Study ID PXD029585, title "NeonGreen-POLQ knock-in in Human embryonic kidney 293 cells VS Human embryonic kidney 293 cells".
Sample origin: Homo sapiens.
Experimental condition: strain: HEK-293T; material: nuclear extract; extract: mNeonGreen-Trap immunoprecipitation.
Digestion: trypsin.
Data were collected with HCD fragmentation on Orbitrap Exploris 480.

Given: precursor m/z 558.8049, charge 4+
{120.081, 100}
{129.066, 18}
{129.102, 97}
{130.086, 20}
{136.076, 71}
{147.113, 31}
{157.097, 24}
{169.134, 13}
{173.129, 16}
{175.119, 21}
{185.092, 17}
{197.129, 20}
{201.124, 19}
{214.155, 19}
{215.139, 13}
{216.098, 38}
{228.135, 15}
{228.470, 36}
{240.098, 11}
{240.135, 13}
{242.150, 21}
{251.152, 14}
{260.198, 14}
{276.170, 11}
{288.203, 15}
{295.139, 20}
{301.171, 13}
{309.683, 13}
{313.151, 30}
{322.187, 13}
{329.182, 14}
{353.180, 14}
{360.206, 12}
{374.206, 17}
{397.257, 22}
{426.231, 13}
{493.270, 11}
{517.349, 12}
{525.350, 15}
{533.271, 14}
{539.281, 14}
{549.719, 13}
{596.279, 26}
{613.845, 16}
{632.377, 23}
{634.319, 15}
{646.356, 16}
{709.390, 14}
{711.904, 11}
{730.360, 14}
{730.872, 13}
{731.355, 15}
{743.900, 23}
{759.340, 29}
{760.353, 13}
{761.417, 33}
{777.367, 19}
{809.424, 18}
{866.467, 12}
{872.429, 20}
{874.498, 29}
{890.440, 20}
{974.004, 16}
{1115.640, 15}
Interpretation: EQERAYIVQLQIEDLTRK
Est. probability: 0.90
Next best: none in contention
PTMs: none
Error: -0.2 ppm
Intensity explained: 36%
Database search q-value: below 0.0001
Source protein: Splicing factor 1 (SF1, Q15637)
Residues: 47-64
Species: Homo sapiens
Neutral mass: 2231.190 Da
Stretches of unproven order: E1-Y6, V8-Q9, L10-Q11, L15-R17
Marked peaks: 129.102 (y1-H2O) | 130.086 (y1-NH3) | 136.076 (imm. Y) | 147.113 (y1) | 240.098 (b2-H2O) | 493.270 (y8-NH3^2+) | 517.349 (y4) | 596.279 (b5-H2O) | 613.845 (y10-NH3^2+) | 632.377 (y5) | 759.340 (b6-H2O) | 761.417 (y6) | 777.367 (b6) | 872.429 (b7-H2O) | 874.498 (y7) | 890.440 (b7) | 1115.640 (y9)